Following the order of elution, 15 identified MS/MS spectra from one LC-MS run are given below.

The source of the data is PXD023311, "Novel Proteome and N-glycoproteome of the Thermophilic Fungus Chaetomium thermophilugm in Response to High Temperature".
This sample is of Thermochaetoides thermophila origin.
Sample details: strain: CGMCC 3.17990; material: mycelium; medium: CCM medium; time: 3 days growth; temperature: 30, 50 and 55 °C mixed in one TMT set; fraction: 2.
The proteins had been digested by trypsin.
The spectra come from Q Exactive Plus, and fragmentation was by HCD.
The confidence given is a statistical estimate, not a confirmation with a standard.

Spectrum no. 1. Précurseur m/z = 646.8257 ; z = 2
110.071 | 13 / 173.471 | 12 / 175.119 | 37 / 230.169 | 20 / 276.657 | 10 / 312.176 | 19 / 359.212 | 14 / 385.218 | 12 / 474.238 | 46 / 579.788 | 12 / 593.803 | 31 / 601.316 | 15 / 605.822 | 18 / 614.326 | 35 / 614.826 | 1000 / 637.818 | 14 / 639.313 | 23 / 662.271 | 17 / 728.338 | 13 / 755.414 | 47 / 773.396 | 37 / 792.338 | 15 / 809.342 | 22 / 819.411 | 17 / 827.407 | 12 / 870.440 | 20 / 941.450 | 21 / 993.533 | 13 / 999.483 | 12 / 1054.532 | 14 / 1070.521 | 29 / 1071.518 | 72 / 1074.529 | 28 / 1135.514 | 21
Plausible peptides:
  (+229.16)-EDGGGM(+15.99)VGGLR (prob. 0.90)
Monoisotopic mass: 1291.6393 Da | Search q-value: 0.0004 | Measured neutral mass: 1291.637 Da
Peak identities: y_1 = 175.119; whole tag = 230.169; b_1 = 359.212; y_4-NH3 = 385.218; b_2 = 474.238; prec-CH4SO++ = 614.826; prec-H2O++ = 637.818; b_6-CH4SO = 728.338; y_9-CH4SO = 755.414; b_6 = 792.338; y_9 = 819.411; b_7-CH4SO = 827.407; y_10-CH4SO = 870.440; b_9-CH4SO = 941.450; b_10-CH4SO = 1054.532

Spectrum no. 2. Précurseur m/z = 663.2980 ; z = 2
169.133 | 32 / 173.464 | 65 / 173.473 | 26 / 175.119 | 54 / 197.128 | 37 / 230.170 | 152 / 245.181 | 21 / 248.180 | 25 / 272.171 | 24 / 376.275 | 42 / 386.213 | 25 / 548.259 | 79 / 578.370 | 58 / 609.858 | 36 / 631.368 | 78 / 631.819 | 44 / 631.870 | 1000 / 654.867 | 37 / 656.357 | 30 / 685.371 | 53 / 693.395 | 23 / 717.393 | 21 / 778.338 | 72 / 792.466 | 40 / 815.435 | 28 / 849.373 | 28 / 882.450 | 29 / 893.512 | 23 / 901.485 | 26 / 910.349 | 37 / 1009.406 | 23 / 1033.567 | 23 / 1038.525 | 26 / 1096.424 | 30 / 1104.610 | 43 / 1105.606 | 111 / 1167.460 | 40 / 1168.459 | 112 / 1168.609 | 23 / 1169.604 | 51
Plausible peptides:
  (+229.16)-WC(+57.02)SDAC(+57.02)AAR (prob. 0.90)
Monoisotopic mass: 1324.5855 Da | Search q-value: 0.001 | Measured neutral mass: 1324.581 Da
Peak identities: y_1 = 175.119; whole tag = 230.170; y_5 = 548.259; b_4 = 778.338; b_5 = 849.373; y_8 = 910.349; b_6 = 1009.406

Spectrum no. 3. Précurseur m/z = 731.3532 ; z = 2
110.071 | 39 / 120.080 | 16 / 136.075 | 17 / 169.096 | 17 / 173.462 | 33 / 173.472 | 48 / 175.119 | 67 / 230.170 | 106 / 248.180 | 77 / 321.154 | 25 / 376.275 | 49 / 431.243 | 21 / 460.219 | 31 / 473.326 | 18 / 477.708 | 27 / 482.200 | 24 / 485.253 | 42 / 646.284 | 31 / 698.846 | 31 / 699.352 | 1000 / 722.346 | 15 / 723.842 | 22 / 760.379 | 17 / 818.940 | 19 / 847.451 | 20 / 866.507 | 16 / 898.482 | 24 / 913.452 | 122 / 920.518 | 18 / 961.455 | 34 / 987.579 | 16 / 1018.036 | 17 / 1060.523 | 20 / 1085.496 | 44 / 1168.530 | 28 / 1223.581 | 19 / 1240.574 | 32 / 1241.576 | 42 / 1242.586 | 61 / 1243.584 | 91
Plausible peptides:
  (+229.16)-M(+15.99)GDGAFSNVYR (prob. 0.90)
Monoisotopic mass: 1460.6921 Da | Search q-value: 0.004 | Measured neutral mass: 1460.692 Da
Peak identities: imm F = 120.080; imm Y = 136.075; y_1 = 175.119; whole tag = 230.170; y_2-NH3 = 321.154; b_3-CH4SO = 485.253; prec-CH4SO++ = 699.352; prec-H2O++ = 722.346; b_6-CH4SO = 760.379; y_8 = 913.452; b_8-CH4SO = 961.455; b_9-CH4SO = 1060.523; y_10 = 1085.496

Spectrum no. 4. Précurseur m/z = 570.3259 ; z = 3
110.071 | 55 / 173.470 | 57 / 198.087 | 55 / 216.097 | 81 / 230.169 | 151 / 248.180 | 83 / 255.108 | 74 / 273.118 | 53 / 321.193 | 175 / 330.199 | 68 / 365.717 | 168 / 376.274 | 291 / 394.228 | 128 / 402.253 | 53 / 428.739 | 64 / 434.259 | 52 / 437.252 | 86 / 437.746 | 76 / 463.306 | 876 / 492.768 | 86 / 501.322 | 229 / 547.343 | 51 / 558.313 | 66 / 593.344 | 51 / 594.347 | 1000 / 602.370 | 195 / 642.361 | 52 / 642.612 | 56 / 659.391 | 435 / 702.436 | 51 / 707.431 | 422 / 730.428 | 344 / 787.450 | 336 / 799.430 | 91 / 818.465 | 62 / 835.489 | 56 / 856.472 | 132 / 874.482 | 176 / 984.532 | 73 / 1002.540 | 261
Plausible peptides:
  (+229.16)-TAVTGAGSQLMSK(+229.16) (prob. 0.99)
Monoisotopic mass: 1707.9595 Da | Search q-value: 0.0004 | Measured neutral mass: 1707.956 Da
Peak identities: SQ-H2O internal = 198.087; SQ internal = 216.097; whole tag = 230.169; GSQ-H2O internal = 255.108; GSQ internal = 273.118; y_1 = 376.274; b_2 = 402.253; y_2 = 463.306; b_3 = 501.322; y_3 = 594.347; b_4 = 602.370; b_5 = 659.391; a_6 = 702.436; y_4 = 707.431; b_6 = 730.428; b_7 = 787.450; y_5-NH3 = 818.465; y_5 = 835.489; b_8-H2O = 856.472; b_8 = 874.482; b_9-H2O = 984.532; b_9 = 1002.540

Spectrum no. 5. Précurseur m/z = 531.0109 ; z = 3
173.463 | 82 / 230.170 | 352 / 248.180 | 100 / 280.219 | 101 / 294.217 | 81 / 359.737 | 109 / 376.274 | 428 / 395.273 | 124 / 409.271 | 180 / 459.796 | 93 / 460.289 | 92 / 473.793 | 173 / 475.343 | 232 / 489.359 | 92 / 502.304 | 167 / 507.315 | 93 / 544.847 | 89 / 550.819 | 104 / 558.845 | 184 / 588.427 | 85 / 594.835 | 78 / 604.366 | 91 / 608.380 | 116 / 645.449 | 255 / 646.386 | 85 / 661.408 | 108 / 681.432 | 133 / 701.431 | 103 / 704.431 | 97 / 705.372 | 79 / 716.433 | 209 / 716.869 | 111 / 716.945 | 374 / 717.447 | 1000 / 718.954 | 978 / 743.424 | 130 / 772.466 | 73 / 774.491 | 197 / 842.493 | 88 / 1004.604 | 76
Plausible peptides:
  (+229.16)-K(+229.16)MVEGLVK(+229.16) (prob. 0.99)
Monoisotopic mass: 1590.0147 Da | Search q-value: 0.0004 | Measured neutral mass: 1590.011 Da
Peak identities: whole tag = 230.170; b_1++ = 294.217; b_2++ = 359.737; y_1 = 376.274; b_3++ = 409.271; b_4++ = 473.793; y_2 = 475.343; b_5++ = 502.304; b_6++ = 558.845; y_3 = 588.427; b_7++ = 608.380; y_4 = 645.449; y_5 = 774.491; y_7 = 1004.604

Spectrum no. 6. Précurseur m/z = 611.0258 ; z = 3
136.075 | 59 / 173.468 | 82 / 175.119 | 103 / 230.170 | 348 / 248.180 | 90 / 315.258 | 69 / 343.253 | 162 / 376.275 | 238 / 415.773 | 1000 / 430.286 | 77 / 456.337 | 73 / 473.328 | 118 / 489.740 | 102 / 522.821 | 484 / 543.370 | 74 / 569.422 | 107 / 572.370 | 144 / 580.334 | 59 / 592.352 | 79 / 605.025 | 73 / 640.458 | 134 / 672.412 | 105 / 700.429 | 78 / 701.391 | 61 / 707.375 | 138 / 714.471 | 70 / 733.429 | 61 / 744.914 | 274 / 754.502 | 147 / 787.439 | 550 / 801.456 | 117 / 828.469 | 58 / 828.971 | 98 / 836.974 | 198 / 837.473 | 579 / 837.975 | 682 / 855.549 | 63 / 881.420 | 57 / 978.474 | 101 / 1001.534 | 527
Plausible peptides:
  (+229.16)-LSIEDVDLQGK(+229.16)R (prob. 0.99)
Monoisotopic mass: 1830.0617 Da | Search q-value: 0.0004 | Measured neutral mass: 1830.056 Da
Peak identities: y_1 = 175.119; whole tag = 230.170; a_1 = 315.258; b_1 = 343.253; y_5++ = 415.773; b_2 = 430.286; y_7++ = 522.821; b_3 = 543.370; y_3-NH3 = 572.370; y_8++ = 580.334; prec-H2O+++ = 605.025; b_4 = 672.412; y_4-NH3 = 700.429; y_10++ = 701.391; y_11++ = 744.914; b_5 = 787.439; b_7 = 1001.534

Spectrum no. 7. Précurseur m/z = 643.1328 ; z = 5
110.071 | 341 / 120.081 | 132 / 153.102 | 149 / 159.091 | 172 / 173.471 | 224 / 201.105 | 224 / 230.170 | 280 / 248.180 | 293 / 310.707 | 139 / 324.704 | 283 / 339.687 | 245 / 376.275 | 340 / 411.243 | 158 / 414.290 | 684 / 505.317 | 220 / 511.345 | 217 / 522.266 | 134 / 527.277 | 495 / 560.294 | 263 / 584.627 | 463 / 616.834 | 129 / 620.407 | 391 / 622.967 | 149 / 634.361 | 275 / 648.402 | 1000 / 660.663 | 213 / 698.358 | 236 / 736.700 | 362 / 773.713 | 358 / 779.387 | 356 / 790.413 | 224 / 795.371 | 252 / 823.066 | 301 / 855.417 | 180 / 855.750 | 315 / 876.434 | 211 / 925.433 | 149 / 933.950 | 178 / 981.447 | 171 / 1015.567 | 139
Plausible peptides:
  (+229.16)-LAPHPMQDLIDGDGEGK(+229.16)WDRPYSR (prob. 0.99)
Monoisotopic mass: 3210.6286 Da | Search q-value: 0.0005 | Measured neutral mass: 3210.628 Da
Peak identities: imm H = 110.071; imm W = 159.091; whole tag = 230.170; b_4++ = 324.704; y_5++ = 339.687; b_2 = 414.290; b_3 = 511.345; y_4 = 522.266; y_11+++ = 527.277; b_8++ = 560.294; y_13+++ = 584.627; b_9++ = 616.834; a_4 = 620.407; y_14+++ = 622.967; b_4 = 648.402; y_15+++ = 660.663; y_16+++ = 698.358; y_17+++ = 736.700; y_18+++ = 779.387; y_11++ = 790.413; y_19+++ = 823.066; y_20+++ = 855.417; y_20+++ isotope = 855.750; y_13++ = 876.434; y_14-NH3++ = 925.433; y_14++ = 933.950

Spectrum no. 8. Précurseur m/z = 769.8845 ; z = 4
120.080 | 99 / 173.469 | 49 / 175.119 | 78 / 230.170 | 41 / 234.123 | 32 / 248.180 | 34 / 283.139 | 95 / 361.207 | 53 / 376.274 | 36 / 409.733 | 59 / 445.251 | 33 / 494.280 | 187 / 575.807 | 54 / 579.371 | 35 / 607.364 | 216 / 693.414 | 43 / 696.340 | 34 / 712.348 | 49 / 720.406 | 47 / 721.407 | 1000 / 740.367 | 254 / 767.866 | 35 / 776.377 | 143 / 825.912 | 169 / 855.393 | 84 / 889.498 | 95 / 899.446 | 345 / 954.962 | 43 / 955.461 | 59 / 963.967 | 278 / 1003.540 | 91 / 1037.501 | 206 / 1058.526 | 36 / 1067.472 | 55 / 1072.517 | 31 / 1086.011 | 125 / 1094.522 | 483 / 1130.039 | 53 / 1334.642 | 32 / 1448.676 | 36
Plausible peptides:
  (+229.16)-TYINPANFEFVQTVRPDDTPTHER (prob. 0.99)
Monoisotopic mass: 3075.5253 Da | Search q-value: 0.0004 | Measured neutral mass: 3075.509 Da
Peak identities: imm F = 120.080; y_1 = 175.119; whole tag = 230.170; NPA internal = 283.139; b_2 = 494.280; a_3 = 579.371; b_3 = 607.364; a_4 = 693.414; y_12++ = 712.348; b_4 = 721.407; y_6 = 740.367; y_13-NH3++ = 767.866; y_13++ = 776.377; y_14++ = 825.912; y_7 = 855.393; b_6 = 889.498; y_15++ = 899.446; y_16-H2O++ = 954.962; y_16-NH3++ = 955.461; y_16++ = 963.967; b_7 = 1003.540; y_17++ = 1037.501; y_9 = 1067.472; y_18-NH3++ = 1086.011; y_18++ = 1094.522; y_19++ = 1130.039

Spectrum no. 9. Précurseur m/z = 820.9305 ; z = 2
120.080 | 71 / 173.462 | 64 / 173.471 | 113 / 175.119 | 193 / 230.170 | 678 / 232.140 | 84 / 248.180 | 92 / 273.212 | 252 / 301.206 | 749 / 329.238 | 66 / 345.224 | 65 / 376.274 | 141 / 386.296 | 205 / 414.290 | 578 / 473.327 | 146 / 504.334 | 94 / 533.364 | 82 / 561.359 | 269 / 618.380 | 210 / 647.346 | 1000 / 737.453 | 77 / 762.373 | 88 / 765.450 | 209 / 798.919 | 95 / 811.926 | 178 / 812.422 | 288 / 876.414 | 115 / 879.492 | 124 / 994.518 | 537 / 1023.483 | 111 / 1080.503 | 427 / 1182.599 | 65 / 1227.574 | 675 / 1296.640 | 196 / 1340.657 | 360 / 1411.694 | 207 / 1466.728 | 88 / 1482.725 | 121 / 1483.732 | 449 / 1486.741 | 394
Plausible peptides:
  (+229.16)-AIFGFNDSTNIGR (prob. 0.99)
Monoisotopic mass: 1639.8521 Da | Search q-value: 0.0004 | Measured neutral mass: 1639.846 Da
Peak identities: imm F = 120.080; y_1 = 175.119; whole tag = 230.170; y_2 = 232.140; a_1 = 273.212; b_1 = 301.206; y_3 = 345.224; a_2 = 386.296; b_2 = 414.290; a_3 = 533.364; b_3 = 561.359; b_4 = 618.380; y_6 = 647.346; a_5 = 737.453; y_7 = 762.373; b_5 = 765.450; prec-H2O++ = 811.926; prec-NH3++ = 812.422; y_8 = 876.414; b_6 = 879.492; b_7 = 994.518; y_9 = 1023.483; y_10 = 1080.503; b_9 = 1182.599; y_11 = 1227.574; b_10 = 1296.640; y_12 = 1340.657

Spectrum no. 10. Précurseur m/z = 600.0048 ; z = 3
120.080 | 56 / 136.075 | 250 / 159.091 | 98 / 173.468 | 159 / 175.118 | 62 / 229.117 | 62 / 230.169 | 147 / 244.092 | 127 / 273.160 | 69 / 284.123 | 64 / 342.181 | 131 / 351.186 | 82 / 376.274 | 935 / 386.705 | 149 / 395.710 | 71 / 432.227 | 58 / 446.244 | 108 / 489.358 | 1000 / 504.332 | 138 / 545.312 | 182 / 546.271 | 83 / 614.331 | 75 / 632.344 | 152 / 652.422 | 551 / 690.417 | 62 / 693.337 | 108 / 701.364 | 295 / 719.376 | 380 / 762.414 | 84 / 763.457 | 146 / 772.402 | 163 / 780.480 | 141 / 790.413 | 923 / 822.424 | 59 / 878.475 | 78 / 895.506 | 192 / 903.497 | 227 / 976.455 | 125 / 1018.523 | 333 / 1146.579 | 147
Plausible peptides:
  (+229.16)-DTVSSALDQYIK(+229.16) (prob. 0.99)
Monoisotopic mass: 1796.9926 Da | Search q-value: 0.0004 | Measured neutral mass: 1796.993 Da
Peak identities: imm Y = 136.075; LD internal = 229.117; whole tag = 230.169; DQ internal = 244.092; y_1 = 376.274; b_2 = 446.244; y_2 = 489.358; b_3 = 545.312; b_4-H2O = 614.331; b_4 = 632.344; y_3 = 652.422; b_5-H2O = 701.364; b_5 = 719.376; a_6 = 762.414; y_4-NH3 = 763.457; b_6-H2O = 772.402; y_4 = 780.480; b_6 = 790.413; y_5-NH3 = 878.475; y_5 = 895.506; b_7 = 903.497; b_8 = 1018.523; b_9 = 1146.579

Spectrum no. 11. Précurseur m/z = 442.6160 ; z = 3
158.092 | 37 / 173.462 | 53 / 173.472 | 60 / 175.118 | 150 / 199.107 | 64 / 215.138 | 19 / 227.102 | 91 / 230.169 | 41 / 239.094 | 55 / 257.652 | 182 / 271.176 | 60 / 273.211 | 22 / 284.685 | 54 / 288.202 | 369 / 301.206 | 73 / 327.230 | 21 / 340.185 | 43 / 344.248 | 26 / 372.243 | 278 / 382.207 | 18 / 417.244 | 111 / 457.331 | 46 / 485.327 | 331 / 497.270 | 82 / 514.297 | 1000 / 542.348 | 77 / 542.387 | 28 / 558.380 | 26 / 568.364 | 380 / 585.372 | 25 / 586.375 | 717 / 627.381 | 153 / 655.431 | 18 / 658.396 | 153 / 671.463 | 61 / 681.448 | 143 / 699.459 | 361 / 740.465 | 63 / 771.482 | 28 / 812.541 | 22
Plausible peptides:
  (+229.16)-AAITLLPELR (prob. 0.99)
Monoisotopic mass: 1324.8281 Da | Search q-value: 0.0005 | Measured neutral mass: 1324.826 Da
Peak identities: y_1-NH3 = 158.092; y_1 = 175.118; PE-CO internal = 199.107; IT internal = 215.138; PE internal = 227.102; whole tag = 230.169; y_4++ = 257.652; y_2-NH3 = 271.176; a_1 = 273.211; y_2 = 288.202; b_1 = 301.206; LPE internal = 340.185; a_2 = 344.248; b_2 = 372.243; y_3 = 417.244; a_3 = 457.331; b_3 = 485.327; y_4-NH3 = 497.270; y_4 = 514.297; a_4 = 558.380; b_4-H2O = 568.364; b_4 = 586.375; y_5 = 627.381; a_5 = 671.463; b_5-H2O = 681.448; b_5 = 699.459; y_6 = 740.465; b_6 = 812.541

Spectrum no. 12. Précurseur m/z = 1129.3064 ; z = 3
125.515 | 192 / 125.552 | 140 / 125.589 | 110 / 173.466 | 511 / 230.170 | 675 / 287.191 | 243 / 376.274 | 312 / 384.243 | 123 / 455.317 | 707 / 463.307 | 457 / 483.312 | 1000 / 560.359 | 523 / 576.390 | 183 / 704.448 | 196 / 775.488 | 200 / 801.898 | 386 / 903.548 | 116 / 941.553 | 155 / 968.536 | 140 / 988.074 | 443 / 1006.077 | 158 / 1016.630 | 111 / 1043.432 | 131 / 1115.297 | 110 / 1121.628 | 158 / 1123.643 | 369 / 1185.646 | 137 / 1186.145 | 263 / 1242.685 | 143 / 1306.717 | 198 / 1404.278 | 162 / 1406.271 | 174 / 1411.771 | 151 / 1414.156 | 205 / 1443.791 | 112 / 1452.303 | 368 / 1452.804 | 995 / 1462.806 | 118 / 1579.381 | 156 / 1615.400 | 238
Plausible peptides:
  (+229.16)-GPVPPLYTLEDLK(+229.16)ETEELQAQISK(+229.16) (prob. 0.99)
Monoisotopic mass: 3384.9001 Da | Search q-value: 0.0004 | Measured neutral mass: 3384.897 Da
Peak identities: whole tag = 230.170; b_1 = 287.191; y_1 = 376.274; b_2 = 384.243; a_3 = 455.317; y_2 = 463.307; b_3 = 483.312; y_3 = 576.390; y_4 = 704.448; y_5 = 775.488; y_6 = 903.548; b_13++ = 941.553; y_21+++ = 968.536; y_13++ = 988.074; b_14++ = 1006.077; y_7 = 1016.630; b_17++ = 1185.646; b_17++ isotope = 1186.145; b_11 = 1411.771; y_21-NH3++ = 1443.791; y_21++ = 1452.303; y_21++ isotope = 1452.804

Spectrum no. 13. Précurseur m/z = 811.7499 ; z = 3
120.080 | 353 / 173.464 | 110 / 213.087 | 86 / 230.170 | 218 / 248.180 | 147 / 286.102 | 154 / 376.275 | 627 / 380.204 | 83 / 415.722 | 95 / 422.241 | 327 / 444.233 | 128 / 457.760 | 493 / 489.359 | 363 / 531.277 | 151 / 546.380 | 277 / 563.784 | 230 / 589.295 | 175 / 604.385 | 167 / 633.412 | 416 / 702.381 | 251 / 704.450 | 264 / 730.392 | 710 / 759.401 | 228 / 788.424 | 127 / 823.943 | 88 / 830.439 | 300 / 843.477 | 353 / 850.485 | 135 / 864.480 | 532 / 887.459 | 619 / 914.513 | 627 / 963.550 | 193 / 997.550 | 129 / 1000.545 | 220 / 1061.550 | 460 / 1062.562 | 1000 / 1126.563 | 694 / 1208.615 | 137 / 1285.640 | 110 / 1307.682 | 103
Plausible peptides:
  (+229.16)-GISQDLAM(+15.99)FVPDYM(+15.99)DIK(+229.16) (prob. 0.99)
Monoisotopic mass: 2432.2373 Da | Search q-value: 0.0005 | Measured neutral mass: 2432.228 Da
Peak identities: imm F = 120.080; PD internal = 213.087; whole tag = 230.170; y_1 = 376.275; y_2 = 489.359; y_7++ = 563.784; y_3 = 604.385; b_5 = 730.392; b_6 = 843.477; y_5-CH4SO = 850.485; b_7 = 914.513; b_8-CH4SO = 997.550; b_8 = 1061.550; y_7-CH4SO = 1062.562; y_7 = 1126.563; b_9 = 1208.615; b_10 = 1307.682

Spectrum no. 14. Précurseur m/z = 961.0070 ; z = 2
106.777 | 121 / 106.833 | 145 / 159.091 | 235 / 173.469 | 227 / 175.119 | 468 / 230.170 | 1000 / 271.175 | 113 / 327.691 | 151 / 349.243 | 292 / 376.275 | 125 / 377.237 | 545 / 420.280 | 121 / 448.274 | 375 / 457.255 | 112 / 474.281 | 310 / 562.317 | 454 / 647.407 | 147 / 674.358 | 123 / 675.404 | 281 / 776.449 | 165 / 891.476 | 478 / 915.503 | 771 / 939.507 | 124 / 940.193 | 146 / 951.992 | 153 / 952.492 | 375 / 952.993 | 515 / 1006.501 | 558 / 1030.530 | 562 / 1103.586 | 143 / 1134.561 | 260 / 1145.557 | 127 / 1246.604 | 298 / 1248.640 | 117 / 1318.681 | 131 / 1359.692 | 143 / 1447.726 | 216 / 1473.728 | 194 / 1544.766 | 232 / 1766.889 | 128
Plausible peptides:
  (+229.16)-FANLTDDQLAEWIR (prob. 0.99)
Monoisotopic mass: 1919.9944 Da | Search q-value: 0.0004 | Measured neutral mass: 1919.999 Da
Peak identities: imm W = 159.091; y_1 = 175.119; whole tag = 230.170; y_2-NH3 = 271.175; a_1 = 349.243; b_1 = 377.237; a_2 = 420.280; b_2 = 448.274; y_3-NH3 = 457.255; y_3 = 474.281; b_3 = 562.317; a_4 = 647.407; y_5 = 674.358; b_4 = 675.404; b_5 = 776.449; b_6 = 891.476; y_7 = 915.503; prec-H2O++ = 951.992; prec-NH3++ = 952.492; prec-NH3++ isotope = 952.993; b_7 = 1006.501; y_8 = 1030.530; b_8 = 1134.561; y_9 = 1145.557; y_10 = 1246.604; b_10 = 1318.681; y_11 = 1359.692; b_11 = 1447.726; y_12 = 1473.728; y_13 = 1544.766

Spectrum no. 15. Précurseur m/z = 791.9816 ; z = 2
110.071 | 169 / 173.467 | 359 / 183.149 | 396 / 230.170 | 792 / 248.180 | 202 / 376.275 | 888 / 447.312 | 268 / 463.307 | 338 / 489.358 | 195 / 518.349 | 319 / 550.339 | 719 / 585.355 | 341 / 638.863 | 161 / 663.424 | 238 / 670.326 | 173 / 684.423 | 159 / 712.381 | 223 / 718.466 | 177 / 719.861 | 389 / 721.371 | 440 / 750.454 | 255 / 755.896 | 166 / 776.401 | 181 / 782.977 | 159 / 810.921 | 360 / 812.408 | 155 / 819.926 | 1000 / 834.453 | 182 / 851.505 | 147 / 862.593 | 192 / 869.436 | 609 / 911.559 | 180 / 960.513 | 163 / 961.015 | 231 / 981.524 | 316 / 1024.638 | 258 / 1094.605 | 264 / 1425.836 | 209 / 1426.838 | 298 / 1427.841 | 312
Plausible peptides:
  (+229.16)-TQFDLFLIK(+229.16) (prob. 0.99)
Monoisotopic mass: 1581.9536 Da | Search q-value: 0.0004 | Measured neutral mass: 1581.949 Da
Peak identities: whole tag = 230.170; y_1 = 376.275; y_2 = 489.358; b_4 = 721.371; prec-H2O++ = 782.977; b_5 = 834.453; y_5 = 862.593; b_6 = 981.524; b_7 = 1094.605